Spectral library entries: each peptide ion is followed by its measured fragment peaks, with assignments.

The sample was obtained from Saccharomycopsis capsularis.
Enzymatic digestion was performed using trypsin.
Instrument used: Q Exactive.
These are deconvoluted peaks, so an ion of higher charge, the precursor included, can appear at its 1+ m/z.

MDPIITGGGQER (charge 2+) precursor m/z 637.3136
101.071 5 (imm. Q)
102.055 11 (imm. E)
104.052 6 (imm. M)
110.071 22
112.039 3
115.086 3
116.071 3
120.080 8
127.086 4
129.065 4
129.102 32
130.050 7
130.086 8
131.118 5
136.075 20
141.102 4
147.112 17
155.081 3
157.096 3
157.133 3
158.092 2 (y1-NH3)
159.091 7
166.051 31
169.134 3
171.076 3
174.058 3
175.118 17 (y1)
183.113 2
183.148 91
185.091 4
186.124 2
187.070 4
191.102 3
200.102 3
201.068 5
201.122 5
209.139 5
211.143 61
213.086 4
215.138 6
219.079 7 (a2)
223.153 7
226.118 3
229.117 2
234.123 12
237.134 3
238.117 2
241.081 4
242.149 6
244.107 7
247.073 14 (b2)
251.150 39
265.120 22
284.170 5
301.127 5
315.137 4
316.112 5
322.143 3
324.227 12 (internal PII)
326.170 7 (internal DPI)
343.174 3
344.126 19 (b3)
350.217 9
372.164 25
390.197 6
400.198 7
421.236 2
421.728 3
427.218 2
429.213 7 (a4)
443.236 11
444.241 15
447.237 2
457.206 4 (b4)
471.233 11 (y4-H2O)
477.936 2
494.757 5
508.219 3
522.274 2
546.259 9 (y5)
560.308 4
570.291 3 (b5)
571.785 2 (y11++)
578.268 5
581.299 3
586.258 2 (y6-NH3)
603.280 41 (y6)
628.282 3
675.380 5
704.327 97 (y7)
725.343 4
730.421 5
817.411 100 (y8)
832.470 3
925.450 11
930.485 12
1024.506 10
1027.533 12
1027.548 13 (y10)
1031.567 4
Certainty: 0.99

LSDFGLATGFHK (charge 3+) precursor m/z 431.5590
101.071 6
102.055 8
102.091 14
104.053 8
106.408 3
110.071 31 (imm. H)
115.086 3
116.070 6
117.383 4
120.081 84 (imm. F)
123.117 28
129.102 37 (y1-H2O)
130.086 18 (y1-NH3)
136.075 10
143.094 15
143.117 23
145.050 4
147.112 23 (y1)
156.077 12
156.102 4
157.060 8
158.091 5
171.112 6
173.128 27 (a2)
175.120 7
184.133 9
185.164 37
187.143 34
193.138 6
196.564 3
197.128 4
200.139 4
201.123 11 (b2)
202.107 28
203.064 9
205.097 13
208.953 6
213.159 8
214.117 4
214.593 9
215.118 5
215.138 76
216.122 13 (y3++)
217.131 19
226.155 11
228.135 13
235.105 21
241.581 6
243.133 45
244.140 5
244.164 100
245.127 10
266.160 20 (y2-H2O)
267.000 14
284.171 17 (y2)
285.134 5
318.180 5 (internal FGL)
320.122 9 (internal DFG)
324.141 4
334.651 4
376.167 10
391.231 7
407.152 4 (internal SDFG)
416.193 10
423.219 5
485.285 9
488.282 28
514.724 4
515.235 6
520.237 8 (b5)
529.729 4
538.735 7
568.355 12
589.304 18 (y5)
619.322 30
650.340 19
660.346 26 (y6)
743.332 12
748.363 9
803.369 12
830.443 20 (y8)
1089.609 4
Certainty: 0.99

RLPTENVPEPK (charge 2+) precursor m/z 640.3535
101.108 3 (imm. K)
102.055 1 (imm. E)
110.072 5
111.873 1
116.071 3
120.081 5
129.102 29 (y1-H2O)
130.086 8 (y1-NH3)
136.076 4
147.112 18 (y1)
155.081 1
157.098 1
157.109 2
159.076 1
171.076 2
173.092 1
173.128 1
183.077 2
183.999 1
199.108 4 (internal PT)
199.144 2
205.082 1
207.114 1
209.128 2
225.171 5
226.119 1
226.154 22 (y2-H2O)
227.101 7 (internal PE)
227.138 3 (y2-NH3)
242.198 2 (a2)
244.165 100 (y2)
270.193 4 (b2)
286.141 5
300.115 1
355.196 7 (y3-H2O)
434.240 3
468.293 2 (b4)
470.259 14 (y4)
527.209 4
541.266 1
569.332 2 (y5)
574.291 2
597.335 8 (b5)
631.843 3 (prec-NH3++)
632.335 2
683.374 2 (y6)
694.345 2 (b6-NH3)
708.360 1
711.377 22 (b6)
765.427 3
782.448 34 (a7)
810.446 27 (b7)
897.727 1
907.497 1 (b8)
991.512 2
1008.545 31 (a9)
1010.531 2
1019.507 3 (b9-NH3)
1020.528 1
1036.540 61 (b9)
1124.587 1
1272.727 1
1279.699 88 (prec)
Certainty: 0.99

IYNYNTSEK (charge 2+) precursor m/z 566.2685
101.071 2
102.055 3 (imm. E)
110.071 5
119.049 3
129.102 14 (y1-H2O)
130.086 6 (y1-NH3)
136.075 100 (imm. Y)
147.044 1
147.112 10 (y1)
156.076 1
157.096 2
159.077 2
159.092 2
171.076 2
173.091 1
183.149 1
198.086 2 (internal NT-H2O)
199.180 3
215.139 1
216.096 7 (internal NT)
221.566 1
226.117 1
233.091 4
240.133 1
249.159 47 (a2)
250.117 5 (internal YN-CO)
258.144 4 (y2-H2O)
261.085 2
276.154 4 (y2)
277.154 9 (b2)
278.113 13 (internal YN)
334.140 1
360.009 1
363.185 9 (y3)
391.198 2 (b3)
392.154 1 (internal NYN)
414.157 1
430.175 1
446.220 3 (y4-H2O)
464.233 11 (y4)
537.251 1
561.243 1 (y5-NH3)
578.277 13 (y5)
691.254 1
741.333 12 (y6)
838.351 4 (y7-NH3)
855.380 38 (y7)
1001.422 2 (y8-NH3)
1018.434 15 (y8)
1029.420 1
1154.221 1
Certainty: 0.99

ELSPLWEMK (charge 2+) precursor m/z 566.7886
101.317 3
102.055 6 (a1)
104.053 2 (imm. M)
109.558 2
116.696 2
120.080 6
120.647 2
123.117 10
129.066 3
129.102 11 (y1-H2O)
130.086 5 (y1-NH3)
136.076 2
141.065 5
147.113 15 (y1)
148.815 2
152.107 6
156.103 2
157.097 6 (internal SP-CO)
159.091 9 (imm. W)
170.117 4
183.149 12 (internal PL-CO)
185.092 2 (internal SP)
185.165 2
197.128 23
202.107 5
211.143 10 (internal PL)
215.138 48 (a2)
225.104 2
225.123 11 (b2-H2O)
243.134 10 (b2)
278.152 24 (y2)
280.165 3 (internal LSP-H2O)
295.164 4
298.172 3 (internal LSP)
298.202 5
300.170 5 (internal LW)
312.155 12 (b3-H2O)
316.128 11 (internal WE)
353.206 100
379.220 4
389.184 12 (y3-H2O)
391.195 5
397.221 5 (internal PLW)
407.193 10 (y3)
431.652 2
447.163 2
526.262 8 (internal PLWE)
577.847 2
593.271 27 (y4)
706.356 14 (y5)
803.409 45 (y6)
890.433 14 (y7)
Certainty: 0.99

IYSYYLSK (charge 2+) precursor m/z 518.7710
101.071 3
102.055 8
104.053 3
110.071 33
115.086 2
116.070 1
119.049 4
120.080 28
124.039 2
129.066 3
129.102 28 (y1-H2O)
130.086 12 (y1-NH3)
136.075 100 (imm. Y)
141.102 2
143.117 6
147.112 16 (y1)
149.045 2
155.081 3
157.097 2
157.133 1
159.076 2
159.090 2
159.112 1
166.060 2
167.055 3
169.060 1
169.132 4
171.076 2
173.092 2
173.127 4
175.118 12
177.102 2
180.062 10
180.101 15
183.113 2
183.149 2
185.091 2
185.164 2
186.090 2
187.106 2
187.144 4
189.087 2
195.088 1
197.089 11
197.127 6
198.122 1
201.086 1
201.122 16
213.087 3
215.138 4
216.134 3 (y2-H2O)
217.081 3
223.106 9
228.133 2
229.117 3
231.112 13
233.092 2
233.164 2
234.144 16 (y2)
240.133 2
243.094 26
245.076 2
246.180 4
249.089 2
249.123 8
249.159 31 (a2)
251.102 19
277.153 7 (b2)
299.060 11
299.138 2
327.132 3
344.975 3
346.173 2 (b3-H2O)
347.227 9 (y3)
359.027 2
364.185 2 (b3)
369.144 3
385.254 15
390.162 2
396.153 8 (internal YSY-H2O)
400.160 2
414.164 18 (internal YSY)
441.716 2
442.302 5
510.292 7 (y4)
522.311 2
527.246 2 (b4)
537.313 3
576.796 2
579.333 7
598.298 4
673.352 3 (y5)
708.371 5
745.367 5
760.383 17 (y6)
855.444 2
905.431 1 (y7-H2O)
912.464 12
923.441 8 (y7)
1081.530 2
Certainty: 0.99